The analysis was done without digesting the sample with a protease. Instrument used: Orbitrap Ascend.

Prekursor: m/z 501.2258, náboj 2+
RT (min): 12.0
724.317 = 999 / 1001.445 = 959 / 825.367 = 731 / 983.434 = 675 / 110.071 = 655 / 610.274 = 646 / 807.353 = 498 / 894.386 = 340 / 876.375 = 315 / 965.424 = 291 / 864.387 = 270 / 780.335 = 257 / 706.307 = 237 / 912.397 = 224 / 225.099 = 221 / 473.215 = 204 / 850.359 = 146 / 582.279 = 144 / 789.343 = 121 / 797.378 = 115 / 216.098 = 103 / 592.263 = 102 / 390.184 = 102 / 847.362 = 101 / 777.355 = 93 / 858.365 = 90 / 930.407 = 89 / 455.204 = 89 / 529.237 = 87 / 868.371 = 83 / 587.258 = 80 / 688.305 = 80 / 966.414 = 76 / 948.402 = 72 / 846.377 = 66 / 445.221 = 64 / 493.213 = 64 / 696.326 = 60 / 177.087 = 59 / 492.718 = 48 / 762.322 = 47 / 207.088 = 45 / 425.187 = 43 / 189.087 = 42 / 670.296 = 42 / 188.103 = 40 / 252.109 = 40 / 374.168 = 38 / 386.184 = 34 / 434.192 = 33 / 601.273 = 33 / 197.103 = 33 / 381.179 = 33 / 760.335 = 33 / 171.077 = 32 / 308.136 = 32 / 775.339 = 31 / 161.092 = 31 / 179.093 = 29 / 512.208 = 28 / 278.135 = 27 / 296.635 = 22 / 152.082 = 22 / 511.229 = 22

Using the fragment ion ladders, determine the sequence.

Neutral mass 1000.437 Da (precursor m/z 501.2258, 2+).

y ladder from the C-terminus, baseline water + proton = 19.018:
y2 177.087: +158.069 = tentatively A + S, or G + T, order unknown
y3 278.135: +101.048 = T
y5 529.237: +251.102 = tentatively H + N, order unknown
y7 777.355: +248.118 = tentatively F + T, order unknown
y8 864.387: +87.032 = S
Mass difference, last y ion to MH+: 137.06 = H

Starting from a proton (1.007), the b series reads from the N-terminus:
b2 225.099: +224.092 = tentatively H + S, order unknown
b4 473.215: +248.116 = tentatively F + T, order unknown
b5 610.274: +137.059 = H
b6 724.317: +114.043 = N
b7 825.367: +101.050 = T
b8 912.397: +87.030 = S
Step from the last b ion to MH+ less water: 71.04 = A

Putting the steps together: HS<248.116>HNTSA. This is not a full sequence.

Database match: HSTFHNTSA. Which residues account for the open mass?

The gap of 248.116 is TF, calculated 248.116.
Its calculated mass is 1000.436 Da, and the precursor gives 1000.437.

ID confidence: high
Marked peaks: 724.32 = b6+; 1001.45 = parent+; 825.37 = b7+; 110.07 = imm. H; 610.27 = b5+; 807.35 = b7-H2O+; 894.39 = b8-H2O+; 864.39 = y8+; 706.31 = b6-H2O+; 912.40 = b8+; 225.10 = b2+; 473.22 = b4+; 582.28 = a5+; 216.10 = int(NT); 592.26 = b5-H2O+; 847.36 = y8-NH3+; 777.36 = y7+; 455.20 = b4-H2O+; 529.24 = y5+; 846.38 = y8-H2O+; 445.22 = a4+; 696.33 = a6+; 177.09 = y2+; 492.72 = parent-NH3++; 207.09 = b2-H2O+; 189.09 = int(ST); 188.10 = int(NT-CO); 252.11 = int(HN); 374.17 = y4-H2O+; 386.18 = int(TFH); 197.10 = a2+; 760.34 = y7-NH3+; 171.08 = int(ST-H2O); 308.14 = b3-H2O+; 161.09 = int(ST-CO); 512.21 = y5-NH3+; 278.14 = y3+; 296.64 = b5-H2O++; 511.23 = y5-H2O+